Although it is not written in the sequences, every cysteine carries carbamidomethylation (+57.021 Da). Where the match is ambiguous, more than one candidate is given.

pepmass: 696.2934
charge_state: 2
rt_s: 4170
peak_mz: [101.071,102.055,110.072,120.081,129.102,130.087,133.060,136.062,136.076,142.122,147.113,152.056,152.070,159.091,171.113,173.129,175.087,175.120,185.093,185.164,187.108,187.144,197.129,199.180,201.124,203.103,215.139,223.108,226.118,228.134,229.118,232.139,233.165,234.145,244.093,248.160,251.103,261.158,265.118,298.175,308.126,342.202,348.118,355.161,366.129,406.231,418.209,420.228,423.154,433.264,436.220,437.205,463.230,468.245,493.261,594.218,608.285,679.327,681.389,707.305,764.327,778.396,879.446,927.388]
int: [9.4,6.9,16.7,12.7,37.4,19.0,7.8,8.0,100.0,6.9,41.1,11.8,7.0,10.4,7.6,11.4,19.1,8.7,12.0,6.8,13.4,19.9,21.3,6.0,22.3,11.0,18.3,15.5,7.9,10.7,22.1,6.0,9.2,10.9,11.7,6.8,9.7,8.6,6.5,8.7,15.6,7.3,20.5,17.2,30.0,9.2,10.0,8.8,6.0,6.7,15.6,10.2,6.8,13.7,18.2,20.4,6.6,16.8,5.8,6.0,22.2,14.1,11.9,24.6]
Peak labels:
- 147.113: y1
- 594.218: y5
- 707.305: y6
- 764.327: y7
- 927.388: y8
- 251.103: b2
- 366.129: b3
- 129.102: y1-18
- 130.087: y1-17
- 348.118: b3-18
- 223.108: a2
- 228.134: int GLG
- 136.076: immonium Y
Plausible peptides:
* YSDVYGLGN(deam)DCK, moderate

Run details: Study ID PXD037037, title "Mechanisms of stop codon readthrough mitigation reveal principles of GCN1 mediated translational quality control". The study covers Caenorhabditis elegans and Homo sapiens. Peptides were produced with trypsin as the protease. Setup: Q Exactive HF, HCD.